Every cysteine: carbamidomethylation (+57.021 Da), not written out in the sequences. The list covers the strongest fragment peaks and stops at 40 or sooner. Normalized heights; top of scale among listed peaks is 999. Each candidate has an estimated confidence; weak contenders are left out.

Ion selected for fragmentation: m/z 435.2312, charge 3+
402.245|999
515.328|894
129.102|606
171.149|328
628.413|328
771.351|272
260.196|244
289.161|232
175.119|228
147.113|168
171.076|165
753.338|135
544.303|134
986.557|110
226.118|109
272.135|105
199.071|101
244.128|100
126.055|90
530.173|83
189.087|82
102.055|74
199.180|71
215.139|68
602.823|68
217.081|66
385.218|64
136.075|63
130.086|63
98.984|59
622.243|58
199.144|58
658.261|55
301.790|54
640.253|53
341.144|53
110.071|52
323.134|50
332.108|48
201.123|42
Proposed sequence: ESTDDKIILNR
Match confidence: 90%
Other contenders: none close
Modifications: none
Calculated mass: 1302.6779 Da
Error: -4.7 ppm
Share of listed intensity explained: 60%
Bond coverage: 7 of 10
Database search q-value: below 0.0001
From protein: glutamine--tRNA ligase (SMACR_03036, A0A8S8ZTZ8)
Protein positions: 630-640
Taxon: Sordaria macrospora
Observed mass: 1302.672 Da
Order not fixed by the main ion series: E1-S2, D4-K6
Ion assignments: a1 (102.055); y1 (175.119); a2 (189.087); b2-H2O (199.071); b2 (217.081); int DK (244.128); y2-NH3 (272.135); y2 (289.161); int TDD (332.108); y3-NH3 (385.218); y3 (402.245); y4 (515.328); b5-H2O (530.173); y9(2+) (544.303); y5 (628.413); b6-H2O (658.261); b7-H2O (771.351); y8 (986.557)

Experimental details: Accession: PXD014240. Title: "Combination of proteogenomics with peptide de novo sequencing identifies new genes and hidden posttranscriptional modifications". Organism of origin: Sordaria macrospora. Experimental condition: strain: R19027 (wild type); genotype: wild type; genome: PRJNA391581; material: mycelium; time: 7 days; medium: BMM liquid medium; method: trypsin digestion, pH 8. Peptides were generated by digestion with trypsin.